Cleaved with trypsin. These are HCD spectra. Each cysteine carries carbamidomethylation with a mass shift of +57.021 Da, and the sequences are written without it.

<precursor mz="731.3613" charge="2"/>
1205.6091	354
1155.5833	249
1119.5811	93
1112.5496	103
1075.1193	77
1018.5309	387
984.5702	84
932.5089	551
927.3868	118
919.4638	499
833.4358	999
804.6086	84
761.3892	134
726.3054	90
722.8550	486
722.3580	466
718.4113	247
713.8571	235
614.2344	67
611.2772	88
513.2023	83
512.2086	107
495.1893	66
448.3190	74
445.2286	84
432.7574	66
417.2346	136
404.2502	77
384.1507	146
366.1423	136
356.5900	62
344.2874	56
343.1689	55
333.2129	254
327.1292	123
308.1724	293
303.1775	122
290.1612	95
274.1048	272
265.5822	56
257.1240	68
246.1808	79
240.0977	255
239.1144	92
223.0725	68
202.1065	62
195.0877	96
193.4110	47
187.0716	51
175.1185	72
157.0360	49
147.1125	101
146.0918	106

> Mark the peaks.
833.4358: y8, 932.5089: y9, 722.8550: parent-NH3²⁺, 722.3580: parent-H2O²⁺, 1205.6091: y12, 274.1048: internal-SGE, 240.0977: b2-NH3, 333.2129: y3, 718.4113: y7, 384.1507: b4-NH3, 327.1292: b3-NH3, 927.3868: b9-H2O, 512.2086: b5-H2O, 147.1125: y1, 239.1144: b2-H2O, 726.3054: b7-H2O, 611.2772: b6-H2O, 246.1808: y2, 404.2502: y4, 257.1240: b2, 187.0716: internal-GE

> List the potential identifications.
- QQSGEVDSNLASVK 0.99
Probable co-eluting peptide: HGIHVGTPVFDGAR (2+), giving 175.1185: y1, 195.0877: b2, 303.1775: y3, 308.1724: b3, 445.2286: b4, 761.3892: y7, 919.4638: y9, 1018.5309: y10, 1155.5833: y11